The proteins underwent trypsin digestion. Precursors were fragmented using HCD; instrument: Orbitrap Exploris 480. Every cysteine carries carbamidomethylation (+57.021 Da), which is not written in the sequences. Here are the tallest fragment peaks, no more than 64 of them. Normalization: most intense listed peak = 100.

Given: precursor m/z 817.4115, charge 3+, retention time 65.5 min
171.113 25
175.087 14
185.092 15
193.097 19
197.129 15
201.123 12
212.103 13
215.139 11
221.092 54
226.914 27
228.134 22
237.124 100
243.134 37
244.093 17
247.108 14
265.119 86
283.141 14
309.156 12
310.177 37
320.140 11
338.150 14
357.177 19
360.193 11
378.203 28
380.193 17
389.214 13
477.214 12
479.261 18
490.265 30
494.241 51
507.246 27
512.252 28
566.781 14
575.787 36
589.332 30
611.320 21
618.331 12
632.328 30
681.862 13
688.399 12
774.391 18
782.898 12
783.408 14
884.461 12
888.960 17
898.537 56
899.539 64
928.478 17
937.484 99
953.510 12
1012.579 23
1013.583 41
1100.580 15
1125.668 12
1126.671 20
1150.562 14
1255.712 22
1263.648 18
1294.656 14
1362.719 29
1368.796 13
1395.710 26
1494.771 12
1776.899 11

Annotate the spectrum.
193.097  a2
221.092  b2
228.134  int(GIG)
244.093  int(GAD)
283.141  int(PNA)
309.156  int(PPN)
310.177  y2
357.177  int(IGAD)
380.193  int(PPNA)
479.261  int(PPNAV)
490.265  int(FTQI)
494.241  y3-H2O
512.252  y3
611.320  y4
783.408  y13++
888.960  y15++
928.478  y16-H2O++
937.484  y16++
953.510  y7
1100.580  y8
1294.656  y10
1395.710  y11
1494.771  y12
1776.899  y15

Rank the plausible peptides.
YGIGADPPNAVTGHFTQIVW(ox)YK
Confidence in the match: highly likely
Not ruled out: none close

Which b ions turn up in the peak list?
b2.

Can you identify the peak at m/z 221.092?
The ion observed at m/z 221.092 is b2. It represents the first 2 residues (YG), charge 1+.

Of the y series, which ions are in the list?
y2, y3, y4, y7, y8, y10, y11, y12, y13, y15 and y16.